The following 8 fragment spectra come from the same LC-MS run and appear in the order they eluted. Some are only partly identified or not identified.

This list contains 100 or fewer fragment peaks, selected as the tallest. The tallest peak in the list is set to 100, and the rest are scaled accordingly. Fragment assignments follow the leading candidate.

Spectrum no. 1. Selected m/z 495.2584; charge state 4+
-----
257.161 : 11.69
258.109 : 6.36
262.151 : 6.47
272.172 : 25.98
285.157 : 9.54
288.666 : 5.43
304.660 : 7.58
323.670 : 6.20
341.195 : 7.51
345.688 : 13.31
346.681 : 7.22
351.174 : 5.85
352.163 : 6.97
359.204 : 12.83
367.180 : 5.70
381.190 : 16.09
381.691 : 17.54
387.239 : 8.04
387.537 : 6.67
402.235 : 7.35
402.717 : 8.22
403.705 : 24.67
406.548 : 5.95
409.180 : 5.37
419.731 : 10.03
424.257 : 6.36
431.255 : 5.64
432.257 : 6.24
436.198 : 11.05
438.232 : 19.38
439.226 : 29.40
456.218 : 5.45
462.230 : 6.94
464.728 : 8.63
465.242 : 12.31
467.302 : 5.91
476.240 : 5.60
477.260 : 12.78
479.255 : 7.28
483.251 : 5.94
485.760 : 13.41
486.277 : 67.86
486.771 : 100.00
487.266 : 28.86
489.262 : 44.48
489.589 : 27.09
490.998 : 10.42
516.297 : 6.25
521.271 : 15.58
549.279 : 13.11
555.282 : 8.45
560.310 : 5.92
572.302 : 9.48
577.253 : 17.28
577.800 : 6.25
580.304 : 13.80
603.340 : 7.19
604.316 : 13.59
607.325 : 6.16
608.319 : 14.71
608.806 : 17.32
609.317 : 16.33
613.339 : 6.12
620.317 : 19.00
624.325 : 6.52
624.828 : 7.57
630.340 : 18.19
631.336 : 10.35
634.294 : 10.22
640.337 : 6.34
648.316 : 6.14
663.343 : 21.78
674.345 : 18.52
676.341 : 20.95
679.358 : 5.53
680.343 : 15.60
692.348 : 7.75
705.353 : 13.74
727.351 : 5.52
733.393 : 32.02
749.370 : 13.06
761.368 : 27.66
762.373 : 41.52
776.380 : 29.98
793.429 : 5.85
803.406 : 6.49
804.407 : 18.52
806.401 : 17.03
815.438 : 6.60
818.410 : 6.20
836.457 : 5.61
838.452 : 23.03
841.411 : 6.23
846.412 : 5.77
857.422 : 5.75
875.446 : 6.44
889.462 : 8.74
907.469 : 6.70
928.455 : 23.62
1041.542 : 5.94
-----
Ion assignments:
257.161,y2-NH3
285.157,y5++
381.190,b6++
381.691,b6++ M+1
419.731,y8++
432.257,y4
479.255,y9-H2O++
516.297,b4
580.304,y11++
608.806,y12++
630.340,b5
674.345,y13++
761.368,b6
762.373,b6 M+1
818.410,b7
838.452,y8
Best candidate: RM[Oxidation]VINMGPSHPATHGTVR at M+1
Assignment confidence: doubtful

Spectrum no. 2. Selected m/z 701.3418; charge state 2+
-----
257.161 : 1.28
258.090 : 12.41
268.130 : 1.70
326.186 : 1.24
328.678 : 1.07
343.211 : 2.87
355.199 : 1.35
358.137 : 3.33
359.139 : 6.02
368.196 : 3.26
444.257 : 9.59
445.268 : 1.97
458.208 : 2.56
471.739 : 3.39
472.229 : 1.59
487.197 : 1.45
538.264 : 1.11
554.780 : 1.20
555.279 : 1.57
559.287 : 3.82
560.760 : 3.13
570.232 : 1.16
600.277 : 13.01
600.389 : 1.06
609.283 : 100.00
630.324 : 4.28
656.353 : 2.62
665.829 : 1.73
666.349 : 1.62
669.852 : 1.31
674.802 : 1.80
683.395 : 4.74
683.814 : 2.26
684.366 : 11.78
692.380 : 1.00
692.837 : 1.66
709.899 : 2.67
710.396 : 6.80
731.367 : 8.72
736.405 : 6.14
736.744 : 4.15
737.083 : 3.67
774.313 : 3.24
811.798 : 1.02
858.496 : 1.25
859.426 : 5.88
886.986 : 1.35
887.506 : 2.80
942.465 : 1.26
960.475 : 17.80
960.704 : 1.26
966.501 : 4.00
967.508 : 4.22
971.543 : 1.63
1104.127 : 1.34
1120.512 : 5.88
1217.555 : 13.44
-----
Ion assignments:
258.090,internal PC[Carbamidomethyl]
326.186,y3-NH3
343.211,y3
359.139,internal PC[Carbamidomethyl]T
444.257,y4
471.739,y9-H2O++
472.229,y9-NH3++
487.197,internal PC[Carbamidomethyl]TQ
559.287,y5
560.760,y10++
600.277,y11-H2O++
609.283,y11++
630.324,y6
665.829,y12++
692.837,prec-NH3++
731.367,y7
859.426,y8
942.465,y9-H2O
960.475,y9
1120.512,y10
1217.555,y11
Best candidate: ALPC[Carbamidomethyl]TQTADTPAR
Assignment confidence: confident
Order taken from the database: P11-R13

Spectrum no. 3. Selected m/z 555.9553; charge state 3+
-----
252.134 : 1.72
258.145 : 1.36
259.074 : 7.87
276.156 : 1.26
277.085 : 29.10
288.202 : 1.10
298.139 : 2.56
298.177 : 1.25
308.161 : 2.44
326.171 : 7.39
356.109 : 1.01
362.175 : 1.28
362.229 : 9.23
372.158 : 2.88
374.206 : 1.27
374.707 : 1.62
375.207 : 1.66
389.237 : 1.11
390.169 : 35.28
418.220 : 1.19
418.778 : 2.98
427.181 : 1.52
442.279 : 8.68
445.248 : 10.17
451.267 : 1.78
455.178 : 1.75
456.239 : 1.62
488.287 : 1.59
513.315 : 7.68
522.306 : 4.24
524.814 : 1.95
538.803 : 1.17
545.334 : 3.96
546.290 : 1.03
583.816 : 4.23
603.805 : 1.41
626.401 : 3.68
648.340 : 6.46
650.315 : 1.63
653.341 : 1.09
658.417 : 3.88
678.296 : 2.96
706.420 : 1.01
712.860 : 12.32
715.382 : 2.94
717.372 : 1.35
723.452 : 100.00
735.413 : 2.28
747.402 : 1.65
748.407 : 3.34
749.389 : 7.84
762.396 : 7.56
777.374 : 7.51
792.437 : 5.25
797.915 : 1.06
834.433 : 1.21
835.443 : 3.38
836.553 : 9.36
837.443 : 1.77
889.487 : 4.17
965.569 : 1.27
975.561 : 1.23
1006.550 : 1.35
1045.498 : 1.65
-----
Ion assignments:
288.202,y2
445.248,y9++
451.267,y3
522.306,y4
648.340,y13++
712.860,y14++
735.413,y7
762.396,y15++
777.374,b8
792.437,y8
797.915,y16++
889.487,y9
1045.498,b12
Best candidate: AAVEEGVVPGGGVAYIR, carrying a sodium ion in place of a proton (+21.982 Da) at an undetermined site
Assignment confidence: fairly confident

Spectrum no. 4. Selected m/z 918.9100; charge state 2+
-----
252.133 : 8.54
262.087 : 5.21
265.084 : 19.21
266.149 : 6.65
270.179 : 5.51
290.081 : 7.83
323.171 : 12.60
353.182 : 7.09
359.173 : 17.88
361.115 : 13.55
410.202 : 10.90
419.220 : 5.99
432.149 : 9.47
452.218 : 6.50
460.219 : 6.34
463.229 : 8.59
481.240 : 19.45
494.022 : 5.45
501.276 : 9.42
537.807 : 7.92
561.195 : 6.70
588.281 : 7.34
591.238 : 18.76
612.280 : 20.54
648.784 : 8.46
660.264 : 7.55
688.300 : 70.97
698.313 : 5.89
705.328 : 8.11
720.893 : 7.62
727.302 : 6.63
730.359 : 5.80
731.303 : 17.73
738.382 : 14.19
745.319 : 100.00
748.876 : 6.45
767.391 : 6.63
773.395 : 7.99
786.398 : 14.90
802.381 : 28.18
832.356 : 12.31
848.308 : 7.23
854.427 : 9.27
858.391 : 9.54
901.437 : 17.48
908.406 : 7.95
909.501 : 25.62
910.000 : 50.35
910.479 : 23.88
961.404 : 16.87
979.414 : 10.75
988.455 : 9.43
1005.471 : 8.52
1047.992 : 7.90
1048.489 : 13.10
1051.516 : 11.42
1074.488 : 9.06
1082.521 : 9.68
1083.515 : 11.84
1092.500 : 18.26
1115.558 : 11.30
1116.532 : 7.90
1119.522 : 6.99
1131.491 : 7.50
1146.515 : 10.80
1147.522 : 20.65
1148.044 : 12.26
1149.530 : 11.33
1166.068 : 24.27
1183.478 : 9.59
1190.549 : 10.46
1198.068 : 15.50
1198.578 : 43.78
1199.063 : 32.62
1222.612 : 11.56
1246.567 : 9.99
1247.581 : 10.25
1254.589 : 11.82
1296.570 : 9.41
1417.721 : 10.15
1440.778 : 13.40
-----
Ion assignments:
252.133,internal GPP
265.084,y2
266.149,internal PPA
323.171,internal GPPA
353.182,internal PPAS
361.115,b3
432.149,b4
561.195,b5
591.238,y6
688.300,y7
727.302,y8-H2O
731.303,b7
745.319,y8
832.356,b8
858.391,y9
961.404,b9-H2O
979.414,b9
1005.471,y10
1074.488,b10-H2O
1092.500,b10
1149.530,b11
1246.567,b12
1247.581,b12 M+1
Best candidate: AC[Carbamidomethyl]EAEGLTFIGPPASAMD
Assignment confidence: confident
Order taken from the database: A1-E3, G6-L7, P13-A16, M17-D18

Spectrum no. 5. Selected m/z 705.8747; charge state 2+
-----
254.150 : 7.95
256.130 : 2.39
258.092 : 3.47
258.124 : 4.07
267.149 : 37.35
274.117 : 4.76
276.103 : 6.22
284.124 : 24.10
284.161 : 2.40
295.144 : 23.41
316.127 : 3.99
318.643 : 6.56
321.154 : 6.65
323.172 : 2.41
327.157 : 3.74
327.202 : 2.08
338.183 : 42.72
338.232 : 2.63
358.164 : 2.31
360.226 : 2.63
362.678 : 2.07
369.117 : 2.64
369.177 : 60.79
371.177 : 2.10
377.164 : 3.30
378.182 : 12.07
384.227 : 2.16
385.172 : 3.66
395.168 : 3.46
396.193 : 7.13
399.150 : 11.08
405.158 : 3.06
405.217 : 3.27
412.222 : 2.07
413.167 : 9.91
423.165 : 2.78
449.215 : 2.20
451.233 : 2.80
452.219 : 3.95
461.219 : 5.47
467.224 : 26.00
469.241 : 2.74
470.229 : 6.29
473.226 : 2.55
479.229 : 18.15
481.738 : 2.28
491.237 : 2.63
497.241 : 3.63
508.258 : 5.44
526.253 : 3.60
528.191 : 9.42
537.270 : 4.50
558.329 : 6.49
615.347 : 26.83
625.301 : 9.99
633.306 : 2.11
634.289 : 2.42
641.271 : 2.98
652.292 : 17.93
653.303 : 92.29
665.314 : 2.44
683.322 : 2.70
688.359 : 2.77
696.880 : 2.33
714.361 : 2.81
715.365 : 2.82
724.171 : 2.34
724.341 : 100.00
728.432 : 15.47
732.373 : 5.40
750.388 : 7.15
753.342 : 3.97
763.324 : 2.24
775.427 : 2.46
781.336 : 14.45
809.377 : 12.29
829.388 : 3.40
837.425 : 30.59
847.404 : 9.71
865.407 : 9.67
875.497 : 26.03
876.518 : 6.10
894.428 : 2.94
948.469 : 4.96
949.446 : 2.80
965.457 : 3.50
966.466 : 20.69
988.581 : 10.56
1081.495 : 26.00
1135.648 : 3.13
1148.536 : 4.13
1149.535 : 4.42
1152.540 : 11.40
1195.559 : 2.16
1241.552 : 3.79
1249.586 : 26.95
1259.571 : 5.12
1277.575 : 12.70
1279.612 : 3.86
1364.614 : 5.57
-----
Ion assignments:
258.092,b3-H2O
276.103,b3
360.226,y4
405.158,b4-H2O
423.165,b4
558.329,y6
615.347,y7
665.314,b6-H2O
683.322,b6
696.880,prec-H2O++
728.432,y8
875.497,y9
988.581,y10
1135.648,y11
Best candidate: MGSFLFLGPTGVGK
Assignment confidence: fairly confident
Order taken from the database: M1-S3, P9-T10, G11-K14

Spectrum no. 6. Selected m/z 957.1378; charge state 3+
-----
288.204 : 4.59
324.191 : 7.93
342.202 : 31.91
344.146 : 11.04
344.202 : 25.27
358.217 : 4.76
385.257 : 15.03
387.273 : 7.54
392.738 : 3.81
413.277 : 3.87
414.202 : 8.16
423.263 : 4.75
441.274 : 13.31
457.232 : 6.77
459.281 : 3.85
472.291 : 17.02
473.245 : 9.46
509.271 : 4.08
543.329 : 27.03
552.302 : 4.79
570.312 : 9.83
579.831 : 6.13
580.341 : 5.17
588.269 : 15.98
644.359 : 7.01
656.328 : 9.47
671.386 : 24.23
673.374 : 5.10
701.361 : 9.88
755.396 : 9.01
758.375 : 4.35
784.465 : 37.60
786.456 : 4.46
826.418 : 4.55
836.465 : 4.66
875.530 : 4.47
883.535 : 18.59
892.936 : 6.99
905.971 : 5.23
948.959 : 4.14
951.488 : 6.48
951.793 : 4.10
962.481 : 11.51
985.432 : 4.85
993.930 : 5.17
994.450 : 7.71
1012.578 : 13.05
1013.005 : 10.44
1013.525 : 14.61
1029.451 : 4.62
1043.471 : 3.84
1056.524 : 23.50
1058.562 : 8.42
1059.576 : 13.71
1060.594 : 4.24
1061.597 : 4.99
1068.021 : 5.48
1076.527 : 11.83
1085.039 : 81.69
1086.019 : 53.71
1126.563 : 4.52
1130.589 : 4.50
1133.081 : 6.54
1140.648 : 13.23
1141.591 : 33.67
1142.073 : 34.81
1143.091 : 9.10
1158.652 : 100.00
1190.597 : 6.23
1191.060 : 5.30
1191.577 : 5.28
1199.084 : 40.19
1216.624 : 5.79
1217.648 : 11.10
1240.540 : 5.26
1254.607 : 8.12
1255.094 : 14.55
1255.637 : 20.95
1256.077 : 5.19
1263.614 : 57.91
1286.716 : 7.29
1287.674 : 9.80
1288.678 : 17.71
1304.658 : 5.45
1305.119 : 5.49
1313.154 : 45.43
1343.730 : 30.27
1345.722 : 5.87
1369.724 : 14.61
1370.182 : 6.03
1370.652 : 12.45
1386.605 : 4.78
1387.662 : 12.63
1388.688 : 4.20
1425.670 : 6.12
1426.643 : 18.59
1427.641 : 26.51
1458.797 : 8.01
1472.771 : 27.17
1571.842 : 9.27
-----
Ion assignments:
288.204,y2
324.191,internal LVE-H2O
342.202,internal LVE
344.146,internal VED
344.202,b3
385.257,y3
392.738,y7++
457.232,internal LVED
472.291,y4
473.245,b4
543.329,y5
588.269,b5
671.386,y6
701.361,b6
758.375,b7
784.465,y7
826.418,y14++
883.535,y8
962.481,y17++
1012.578,y9
1013.005,y18++
1043.471,b10-NH3
1056.524,y19++
1076.527,y20-NH3++
1085.039,y20++
1133.081,y21-NH3++
1140.648,y10
1141.591,y21++
1199.084,y22++
1254.607,y23-H2O++
1255.094,y23-NH3++
1263.614,y23++
1313.154,y24++
Best candidate: MLVEDLGSTNGTFLNDQEVLQASPLR + a sodium ion in place of a proton (+21.982 Da) (site open)
Assignment confidence: fairly confident

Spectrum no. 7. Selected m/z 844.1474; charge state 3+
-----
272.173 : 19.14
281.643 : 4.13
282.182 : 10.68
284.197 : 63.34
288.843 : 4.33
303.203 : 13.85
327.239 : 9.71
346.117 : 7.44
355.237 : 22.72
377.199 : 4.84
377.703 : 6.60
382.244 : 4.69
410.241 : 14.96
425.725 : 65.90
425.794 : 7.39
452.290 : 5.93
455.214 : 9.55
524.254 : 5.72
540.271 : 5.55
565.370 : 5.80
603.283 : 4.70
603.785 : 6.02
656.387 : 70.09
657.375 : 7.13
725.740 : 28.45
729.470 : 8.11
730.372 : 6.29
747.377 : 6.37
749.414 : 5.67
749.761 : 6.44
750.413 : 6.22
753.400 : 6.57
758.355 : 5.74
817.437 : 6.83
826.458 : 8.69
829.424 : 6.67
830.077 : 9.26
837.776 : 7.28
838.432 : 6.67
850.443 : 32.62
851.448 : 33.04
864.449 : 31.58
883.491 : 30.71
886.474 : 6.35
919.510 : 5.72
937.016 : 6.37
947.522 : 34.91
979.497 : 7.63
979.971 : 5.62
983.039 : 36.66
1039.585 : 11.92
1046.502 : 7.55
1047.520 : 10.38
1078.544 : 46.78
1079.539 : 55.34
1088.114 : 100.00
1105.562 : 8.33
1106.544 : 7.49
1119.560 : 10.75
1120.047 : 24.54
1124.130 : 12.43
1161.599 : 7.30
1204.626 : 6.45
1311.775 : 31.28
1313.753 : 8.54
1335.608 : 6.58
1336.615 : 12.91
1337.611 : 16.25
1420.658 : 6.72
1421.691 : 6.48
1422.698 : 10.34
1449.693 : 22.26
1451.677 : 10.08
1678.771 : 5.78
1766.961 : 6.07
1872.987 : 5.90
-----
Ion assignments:
282.182,internal LAP
284.197,b3
303.203,y3
327.239,a4
355.237,b4
410.241,internal PLAGA
452.290,b5
455.214,internal PLED
565.370,b6
656.387,y12++
826.458,y15-NH3++
883.491,y16++
947.522,y18++
983.039,y19++
1039.585,y20++
1088.114,y21++
1311.775,y12
Best candidate: GLLAPLAGAPLEDPRVTVVELDVGK at M+1
Assignment confidence: fairly confident
Order taken from the database: G1-L3, G8-A9, P10-D13, P14-D22, V23-K25

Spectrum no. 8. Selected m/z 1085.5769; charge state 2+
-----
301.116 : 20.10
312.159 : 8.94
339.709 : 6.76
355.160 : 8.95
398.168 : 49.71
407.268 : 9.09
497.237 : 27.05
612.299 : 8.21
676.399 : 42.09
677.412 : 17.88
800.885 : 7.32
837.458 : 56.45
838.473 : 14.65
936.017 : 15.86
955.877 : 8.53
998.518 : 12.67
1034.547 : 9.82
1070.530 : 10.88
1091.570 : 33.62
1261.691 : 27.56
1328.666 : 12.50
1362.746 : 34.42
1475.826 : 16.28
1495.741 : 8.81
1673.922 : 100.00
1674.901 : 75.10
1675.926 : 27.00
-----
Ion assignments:
301.116,b3
312.159,internal DPV
398.168,b4
407.268,y3
497.237,b5
676.399,y6
837.458,y17++
1034.547,y10
1091.570,y11
1261.691,y13
1362.746,y14
1475.826,y15
1673.922,y17
Best candidate: NADPVPTLTGLGGSVDPTAFLK
Assignment confidence: fairly confident
Order taken from the database: N1-D3, P6-T7, G10-L11, G13-D16, P17-A19, F20-K22

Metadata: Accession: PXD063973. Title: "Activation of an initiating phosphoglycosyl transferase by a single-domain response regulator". The sample derives from Myxococcus xanthus DK 1622. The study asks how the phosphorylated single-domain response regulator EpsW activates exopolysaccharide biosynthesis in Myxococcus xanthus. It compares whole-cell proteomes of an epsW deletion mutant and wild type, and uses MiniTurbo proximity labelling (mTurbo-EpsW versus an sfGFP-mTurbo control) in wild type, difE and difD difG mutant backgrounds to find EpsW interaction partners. Conditions of this sample: strain: DK1622 background; material: cells. The protease used was trypsin. Fragmentation: HCD; instrument: Orbitrap Exploris 480.